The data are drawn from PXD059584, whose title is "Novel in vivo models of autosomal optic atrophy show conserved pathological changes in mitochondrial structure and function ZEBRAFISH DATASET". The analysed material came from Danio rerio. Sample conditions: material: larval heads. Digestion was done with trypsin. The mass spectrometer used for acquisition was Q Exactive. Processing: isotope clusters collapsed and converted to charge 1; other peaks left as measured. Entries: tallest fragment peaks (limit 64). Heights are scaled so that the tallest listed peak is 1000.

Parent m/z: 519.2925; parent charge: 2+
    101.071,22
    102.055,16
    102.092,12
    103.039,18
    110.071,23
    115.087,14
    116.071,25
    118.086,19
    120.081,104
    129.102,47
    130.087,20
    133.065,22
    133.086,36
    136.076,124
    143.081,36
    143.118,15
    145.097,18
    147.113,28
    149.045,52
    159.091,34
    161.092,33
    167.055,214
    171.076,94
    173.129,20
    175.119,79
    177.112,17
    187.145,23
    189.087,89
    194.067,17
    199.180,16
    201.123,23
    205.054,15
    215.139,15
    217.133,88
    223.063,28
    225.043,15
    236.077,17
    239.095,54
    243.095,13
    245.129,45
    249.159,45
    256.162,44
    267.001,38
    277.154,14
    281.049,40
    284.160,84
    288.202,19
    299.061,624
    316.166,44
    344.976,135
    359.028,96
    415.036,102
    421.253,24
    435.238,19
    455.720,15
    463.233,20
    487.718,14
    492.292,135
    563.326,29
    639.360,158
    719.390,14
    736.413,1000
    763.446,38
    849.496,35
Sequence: STIPFAFVR [99%]
PTMs: none
Chemical formula: C50H76N12O12
Calculated monoisotopic mass: 1036.5706 Da
Matched intensity: 48%
Cleavages seen: 6 of 8
Protein: Serine/arginine-rich splicing factor 9 (srsf9, F1QVC6)
Location: 40-48
Observed mass: 1036.570 Da
Fragment matches:
    101.071,22 (?)
    102.055,16 (?)
    102.092,12 (?)
    103.039,18 (?)
    110.071,23 (?)
    115.087,14 (?)
    116.071,25 (?)
    118.086,19 (?)
    120.081,104 (imm(F))
    129.102,47 (?)
    130.087,20 (?)
    133.065,22 (?)
    133.086,36 (?)
    136.076,124 (?)
    143.081,36 (?)
    143.118,15 (?)
    145.097,18 (?)
    147.113,28 (?)
    149.045,52 (?)
    159.091,34 (?)
    161.092,33 (a2+)
    167.055,214 (?)
    171.076,94 (b2-H2O+)
    173.129,20 (?)
    175.119,79 (y1+)
    177.112,17 (?)
    187.145,23 (internal TI-CO)
    189.087,89 (b2+)
    194.067,17 (?)
    199.180,16 (?)
    201.123,23 (?)
    205.054,15 (?)
    215.139,15 (internal TI)
    217.133,88 (internal PF-CO)
    223.063,28 (?)
    225.043,15 (?)
    236.077,17 (?)
    239.095,54 (?)
    243.095,13 (?)
    245.129,45 (internal PF)
    249.159,45 (?)
    256.162,44 (?)
    267.001,38 (?)
    277.154,14 (?)
    281.049,40 (?)
    284.160,84 (b3-H2O+)
    288.202,19 (?)
    299.061,624 (?)
    316.166,44 (internal PFA)
    344.976,135 (?)
    359.028,96 (?)
    415.036,102 (?)
    421.253,24 (y3+)
    435.238,19 (?)
    455.720,15 (?)
    463.233,20 (internal PFAF)
    487.718,14 (?)
    492.292,135 (y4+)
    563.326,29 (?)
    639.360,158 (y5+)
    719.390,14 (y6-NH3+)
    736.413,1000 (y6+)
    763.446,38 (?)
    849.496,35 (y7+)